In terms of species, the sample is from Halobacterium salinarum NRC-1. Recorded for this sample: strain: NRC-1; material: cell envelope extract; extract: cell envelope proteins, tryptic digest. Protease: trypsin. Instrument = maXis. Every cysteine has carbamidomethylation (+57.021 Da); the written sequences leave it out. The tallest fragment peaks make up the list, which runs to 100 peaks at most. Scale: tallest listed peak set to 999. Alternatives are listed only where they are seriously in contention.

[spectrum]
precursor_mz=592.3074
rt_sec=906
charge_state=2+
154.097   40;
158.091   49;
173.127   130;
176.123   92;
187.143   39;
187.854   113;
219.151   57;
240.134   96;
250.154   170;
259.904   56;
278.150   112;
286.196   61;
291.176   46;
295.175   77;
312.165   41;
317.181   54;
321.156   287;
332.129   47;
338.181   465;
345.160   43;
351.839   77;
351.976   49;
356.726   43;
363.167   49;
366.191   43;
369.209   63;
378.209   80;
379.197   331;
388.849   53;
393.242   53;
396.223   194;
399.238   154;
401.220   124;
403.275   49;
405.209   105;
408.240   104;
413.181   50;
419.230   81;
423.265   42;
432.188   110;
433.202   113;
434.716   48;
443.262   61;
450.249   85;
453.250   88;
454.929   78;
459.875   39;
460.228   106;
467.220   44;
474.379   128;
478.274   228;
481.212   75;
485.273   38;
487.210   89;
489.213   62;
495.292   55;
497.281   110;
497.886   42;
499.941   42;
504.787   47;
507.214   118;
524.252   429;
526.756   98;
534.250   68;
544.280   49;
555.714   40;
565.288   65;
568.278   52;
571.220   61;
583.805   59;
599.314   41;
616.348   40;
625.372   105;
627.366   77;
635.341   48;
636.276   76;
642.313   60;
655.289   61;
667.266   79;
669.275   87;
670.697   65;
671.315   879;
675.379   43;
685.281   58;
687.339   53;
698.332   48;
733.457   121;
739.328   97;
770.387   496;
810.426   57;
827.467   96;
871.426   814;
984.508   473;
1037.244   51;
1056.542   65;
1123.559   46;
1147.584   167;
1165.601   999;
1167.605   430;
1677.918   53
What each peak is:
mz,ion
338.181,y2 +YR
467.220,y3 +E
524.252,y4 +G
671.315,y5 +F
770.387,y6 +V
871.426,y7 +T
984.508,y8 +L
158.091,y1-NH3
321.156,y2-NH3
507.214,y4-NH3
295.175,b3-H2O
396.223,b4-H2O
495.292,b5-H2O
583.805,parent-NH3^2
405.209,internal TVFG
Interpretation: QALTVFGEYR (prob. 99%)
Modifications: none
Calculated monoisotopic mass: 1182.6033 Da
Matched intensity: 37%
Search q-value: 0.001
Protein match: Bifunctional short chain isoprenyl diphosphate synthase (ids, Q9HSA8)
Location: 56-65
Species: Halobacterium salinarum
Observed mass: 1182.600 Da
Order taken from the database: Q1-A2, Y9-R10